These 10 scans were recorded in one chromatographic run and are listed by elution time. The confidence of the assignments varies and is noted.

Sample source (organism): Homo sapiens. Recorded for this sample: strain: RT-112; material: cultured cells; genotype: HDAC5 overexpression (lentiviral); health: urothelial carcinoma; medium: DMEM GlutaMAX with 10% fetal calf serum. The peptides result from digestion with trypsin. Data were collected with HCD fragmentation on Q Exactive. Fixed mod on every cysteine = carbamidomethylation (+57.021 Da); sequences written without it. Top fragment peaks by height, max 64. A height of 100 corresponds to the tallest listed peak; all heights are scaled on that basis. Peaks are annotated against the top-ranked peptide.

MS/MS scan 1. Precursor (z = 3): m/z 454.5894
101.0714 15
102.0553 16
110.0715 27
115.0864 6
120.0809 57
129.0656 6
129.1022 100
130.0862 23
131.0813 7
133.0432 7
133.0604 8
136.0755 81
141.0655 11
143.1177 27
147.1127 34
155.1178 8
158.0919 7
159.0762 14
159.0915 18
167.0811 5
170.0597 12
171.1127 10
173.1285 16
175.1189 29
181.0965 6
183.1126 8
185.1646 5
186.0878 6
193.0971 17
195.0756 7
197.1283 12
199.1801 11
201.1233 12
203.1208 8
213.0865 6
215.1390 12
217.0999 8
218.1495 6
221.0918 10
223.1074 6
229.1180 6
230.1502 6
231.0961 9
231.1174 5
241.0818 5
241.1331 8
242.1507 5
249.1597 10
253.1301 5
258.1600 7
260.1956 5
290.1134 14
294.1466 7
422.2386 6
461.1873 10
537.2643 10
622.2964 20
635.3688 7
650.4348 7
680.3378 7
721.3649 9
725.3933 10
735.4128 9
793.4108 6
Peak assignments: 147.1127 [y1 +K] | 260.1956 [y2 +I] | 461.1873 [b4] | 231.0961 [b4^2+] | 129.1022 [y1-H2O] | 130.0862 [y1-NH3] | 110.0715 [imm. H]
Proposed sequence: HDAHLLITNSIK
Confidence in the match: 0.90
Bond coverage: 3 of 11

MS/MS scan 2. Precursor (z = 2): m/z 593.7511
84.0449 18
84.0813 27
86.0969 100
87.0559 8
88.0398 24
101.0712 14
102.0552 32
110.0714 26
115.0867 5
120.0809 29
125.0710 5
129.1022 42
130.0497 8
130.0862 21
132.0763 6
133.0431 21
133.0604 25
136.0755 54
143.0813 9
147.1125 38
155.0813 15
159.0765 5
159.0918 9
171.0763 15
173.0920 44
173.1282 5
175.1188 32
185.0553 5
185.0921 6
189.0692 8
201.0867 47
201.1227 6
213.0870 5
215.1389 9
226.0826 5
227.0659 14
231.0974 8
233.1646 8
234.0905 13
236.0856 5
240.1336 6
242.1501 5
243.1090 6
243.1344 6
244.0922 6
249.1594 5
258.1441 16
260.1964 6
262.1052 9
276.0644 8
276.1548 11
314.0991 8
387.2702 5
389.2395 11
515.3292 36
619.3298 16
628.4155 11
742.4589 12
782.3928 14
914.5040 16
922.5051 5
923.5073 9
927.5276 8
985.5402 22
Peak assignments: 147.1125 [y1 +K] | 276.1548 [y2 +E] | 389.2395 [y3 +L] | 619.3298 [y5 +TE] | 782.3928 [y6 +Y] | 130.0497 [b1 +[+42.0106]-S] | 129.1022 [y1-H2O] | 130.0862 [y1-NH3] | 258.1441 [y2-H2O] | 227.0659 [b2-H2O] | 102.0552 [a1] | 84.0449 [imm. E-H2O] | 84.0813 [imm. K-NH3] | 86.0969 [imm. L/I] | 88.0398 [imm. D] | 133.0431 [imm. C(cam)] | 136.0755 [imm. Y]
Proposed sequence: [+42.0106]-SDCYTELEK
Confidence in the match: 0.99
Bond coverage: 6 of 8

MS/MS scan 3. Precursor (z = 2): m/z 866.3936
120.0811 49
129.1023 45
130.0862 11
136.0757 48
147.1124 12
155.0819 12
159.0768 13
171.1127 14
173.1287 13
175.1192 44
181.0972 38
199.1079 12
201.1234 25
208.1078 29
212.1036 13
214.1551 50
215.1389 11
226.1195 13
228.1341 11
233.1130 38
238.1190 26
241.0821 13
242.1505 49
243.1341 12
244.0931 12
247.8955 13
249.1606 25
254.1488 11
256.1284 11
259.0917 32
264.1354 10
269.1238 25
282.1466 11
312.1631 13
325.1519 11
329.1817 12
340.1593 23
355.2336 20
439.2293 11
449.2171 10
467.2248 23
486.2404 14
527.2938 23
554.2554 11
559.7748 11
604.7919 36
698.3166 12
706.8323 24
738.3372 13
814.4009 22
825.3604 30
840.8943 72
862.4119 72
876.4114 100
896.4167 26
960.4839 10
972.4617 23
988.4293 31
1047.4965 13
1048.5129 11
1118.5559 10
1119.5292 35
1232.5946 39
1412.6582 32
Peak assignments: no assignments
Proposed sequence: none found

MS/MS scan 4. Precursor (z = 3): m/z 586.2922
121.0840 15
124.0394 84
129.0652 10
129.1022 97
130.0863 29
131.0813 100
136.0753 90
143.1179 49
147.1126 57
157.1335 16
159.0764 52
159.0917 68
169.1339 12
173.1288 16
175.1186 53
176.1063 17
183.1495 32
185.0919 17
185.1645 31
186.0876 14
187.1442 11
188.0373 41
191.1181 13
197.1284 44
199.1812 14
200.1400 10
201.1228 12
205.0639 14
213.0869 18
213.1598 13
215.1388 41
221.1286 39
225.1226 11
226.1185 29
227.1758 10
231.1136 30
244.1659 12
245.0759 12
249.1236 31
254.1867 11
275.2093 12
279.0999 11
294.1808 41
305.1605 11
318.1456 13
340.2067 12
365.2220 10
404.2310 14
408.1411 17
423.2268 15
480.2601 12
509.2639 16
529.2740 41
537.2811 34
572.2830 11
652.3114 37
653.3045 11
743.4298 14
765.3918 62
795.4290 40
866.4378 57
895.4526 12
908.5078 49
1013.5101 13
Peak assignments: no assignments
Proposed sequence: unassigned

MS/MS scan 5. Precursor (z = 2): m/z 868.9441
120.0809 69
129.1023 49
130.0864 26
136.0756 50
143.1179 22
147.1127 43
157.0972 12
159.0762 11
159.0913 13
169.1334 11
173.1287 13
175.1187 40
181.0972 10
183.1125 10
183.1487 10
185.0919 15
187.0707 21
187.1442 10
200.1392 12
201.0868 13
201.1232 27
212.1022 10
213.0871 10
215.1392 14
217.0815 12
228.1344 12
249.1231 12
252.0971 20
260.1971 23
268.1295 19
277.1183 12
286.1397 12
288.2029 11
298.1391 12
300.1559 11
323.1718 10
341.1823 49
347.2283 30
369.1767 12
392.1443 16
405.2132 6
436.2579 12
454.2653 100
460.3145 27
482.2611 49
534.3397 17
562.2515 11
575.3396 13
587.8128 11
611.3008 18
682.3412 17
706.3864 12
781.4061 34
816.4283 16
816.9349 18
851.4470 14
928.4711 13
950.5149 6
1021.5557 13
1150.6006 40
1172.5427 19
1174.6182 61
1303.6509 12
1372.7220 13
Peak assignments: no assignments
Proposed sequence: not identified

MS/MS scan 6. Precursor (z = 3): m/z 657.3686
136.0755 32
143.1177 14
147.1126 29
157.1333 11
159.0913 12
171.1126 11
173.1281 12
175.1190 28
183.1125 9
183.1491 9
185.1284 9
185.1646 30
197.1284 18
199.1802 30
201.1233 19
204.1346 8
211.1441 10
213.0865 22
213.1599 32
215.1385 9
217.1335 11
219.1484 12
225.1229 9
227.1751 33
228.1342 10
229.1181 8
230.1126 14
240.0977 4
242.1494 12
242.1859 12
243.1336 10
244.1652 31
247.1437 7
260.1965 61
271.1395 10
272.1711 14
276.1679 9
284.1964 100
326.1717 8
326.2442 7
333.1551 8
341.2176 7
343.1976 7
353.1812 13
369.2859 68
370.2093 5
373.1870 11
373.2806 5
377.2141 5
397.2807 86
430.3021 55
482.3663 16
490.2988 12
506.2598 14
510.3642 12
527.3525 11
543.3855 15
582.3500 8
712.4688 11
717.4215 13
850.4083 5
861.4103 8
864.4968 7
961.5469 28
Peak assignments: 147.1126 [y1 +K] | 244.1652 [y2 +P] | 271.1395 [b3 +AAQ] | 370.2093 [b4 +V] | 353.1812 [b4-NH3] | 136.0755 [imm. Y]
Proposed sequence: AAQVLVQELEQYQLLPK
Confidence in the match: 0.90
Bond coverage: 4 of 16

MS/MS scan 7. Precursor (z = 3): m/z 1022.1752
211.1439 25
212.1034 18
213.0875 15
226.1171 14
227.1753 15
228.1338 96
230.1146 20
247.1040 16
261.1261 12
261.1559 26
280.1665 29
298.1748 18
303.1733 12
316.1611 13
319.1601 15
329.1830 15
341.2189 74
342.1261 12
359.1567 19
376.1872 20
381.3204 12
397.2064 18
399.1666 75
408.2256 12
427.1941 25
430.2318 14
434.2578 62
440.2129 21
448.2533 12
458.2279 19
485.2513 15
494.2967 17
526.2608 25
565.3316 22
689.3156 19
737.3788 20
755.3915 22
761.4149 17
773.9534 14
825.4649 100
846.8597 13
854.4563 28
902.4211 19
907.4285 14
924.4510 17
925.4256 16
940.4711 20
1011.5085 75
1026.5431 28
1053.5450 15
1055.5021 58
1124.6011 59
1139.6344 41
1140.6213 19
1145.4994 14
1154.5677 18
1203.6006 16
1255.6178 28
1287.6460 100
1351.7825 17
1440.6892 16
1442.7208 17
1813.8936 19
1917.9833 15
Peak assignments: 434.2578 [y4] | 761.4149 [y7 +NNV] | 1011.5085 [y9 +SY] | 1124.6011 [y10 +L] | 1287.6460 [y11 +Y] | 1255.6178 [y22^2+] | 230.1146 [b2 +QT] | 359.1567 [b3 +E] | 458.2279 [b4 +V] | 755.3915 [b7 +PLS] | 854.4563 [b8 +V] | 212.1034 [b2-H2O] | 213.0875 [b2-NH3] | 342.1261 [b3-NH3] | 440.2129 [b4-H2O] | 737.3788 [b7-H2O] | 430.2318 [a4] | 280.1665 [int. PLS-H2O] | 298.1748 [int. PLS] | 399.1666 [int. PWD] | 427.1941 [int. PSNQ] | 494.2967 [int. PLSVP] | 526.2608 [int. PSNQV]
Proposed sequence: QTEVPLSVPWDPSNQVYLSYNNVSSLK
Confidence in the match: 0.90
Bond coverage: 11 of 26

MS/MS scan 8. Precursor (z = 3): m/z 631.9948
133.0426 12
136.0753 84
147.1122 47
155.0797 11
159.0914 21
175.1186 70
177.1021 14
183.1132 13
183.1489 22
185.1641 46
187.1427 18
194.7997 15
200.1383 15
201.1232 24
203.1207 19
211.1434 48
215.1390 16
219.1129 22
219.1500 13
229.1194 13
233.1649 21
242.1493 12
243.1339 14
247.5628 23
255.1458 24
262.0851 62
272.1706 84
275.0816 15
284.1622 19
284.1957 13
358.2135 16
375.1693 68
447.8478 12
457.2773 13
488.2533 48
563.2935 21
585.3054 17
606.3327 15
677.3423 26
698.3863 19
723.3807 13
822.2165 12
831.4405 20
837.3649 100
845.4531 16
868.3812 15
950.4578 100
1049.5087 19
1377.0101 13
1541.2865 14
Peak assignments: 175.1186 [y1 +R] | 272.1706 [y2 +P] | 563.2935 [y4 +YQ] | 677.3423 [y5 +N] | 837.3649 [y6 +C] | 950.4578 [y7 +L] | 1049.5087 [y8 +V] | 262.0851 [b2 +TC] | 375.1693 [b3 +L] | 488.2533 [b4 +I] | 585.3054 [b5 +P] | 698.3863 [b6 +L] | 845.4531 [b7 +F] | 255.1458 [y2-NH3] | 183.1489 [int. IP-CO] | 211.1434 [int. IP] | 275.0816 [int. CN] | 358.2135 [int. PLF] | 457.2773 [int. PLFV] | 133.0426 [imm. C(cam)] | 136.0753 [imm. Y]
Proposed sequence: TCLIPLFVLCNYQPR
Confidence in the match: 0.99
Bond coverage: 12 of 14

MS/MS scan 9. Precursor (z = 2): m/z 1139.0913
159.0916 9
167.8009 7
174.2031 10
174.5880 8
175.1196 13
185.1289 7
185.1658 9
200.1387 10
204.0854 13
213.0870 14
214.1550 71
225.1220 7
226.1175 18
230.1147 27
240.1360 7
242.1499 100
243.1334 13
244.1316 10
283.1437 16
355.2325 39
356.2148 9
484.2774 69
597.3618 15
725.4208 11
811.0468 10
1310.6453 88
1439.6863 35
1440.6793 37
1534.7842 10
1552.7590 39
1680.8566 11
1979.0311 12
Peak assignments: no assignments
Proposed sequence: not identified

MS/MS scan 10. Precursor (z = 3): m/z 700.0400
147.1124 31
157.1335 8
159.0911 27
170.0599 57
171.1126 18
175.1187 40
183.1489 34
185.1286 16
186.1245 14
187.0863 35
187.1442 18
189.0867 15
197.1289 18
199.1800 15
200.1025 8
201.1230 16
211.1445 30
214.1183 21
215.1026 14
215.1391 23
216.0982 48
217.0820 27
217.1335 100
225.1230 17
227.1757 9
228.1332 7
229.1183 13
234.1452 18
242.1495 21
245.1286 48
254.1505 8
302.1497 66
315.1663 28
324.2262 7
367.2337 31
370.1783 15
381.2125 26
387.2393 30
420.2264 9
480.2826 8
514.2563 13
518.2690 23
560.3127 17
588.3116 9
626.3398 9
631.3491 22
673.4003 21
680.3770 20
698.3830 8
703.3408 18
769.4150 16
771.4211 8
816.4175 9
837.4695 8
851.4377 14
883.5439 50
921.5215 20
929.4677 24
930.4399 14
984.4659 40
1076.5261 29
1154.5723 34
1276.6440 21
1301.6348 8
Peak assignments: 147.1124 [y1 +K] | 514.2563 [y4 +TEH] | 698.3830 [y6 +AL] | 769.4150 [y7 +A] | 929.4677 [y8 +C] | 1076.5261 [y9 +F] | 1276.6440 [y11 +SL] | 225.1230 [b2 +[-17.0265]-QL] | 680.3770 [y6-H2O] | 197.1289 [a2] | 254.1505 [a3]
Proposed sequence: [-17.0265]-QLGITNVLSLFCAALTEHK
Confidence in the match: 0.90
Bond coverage: 8 of 18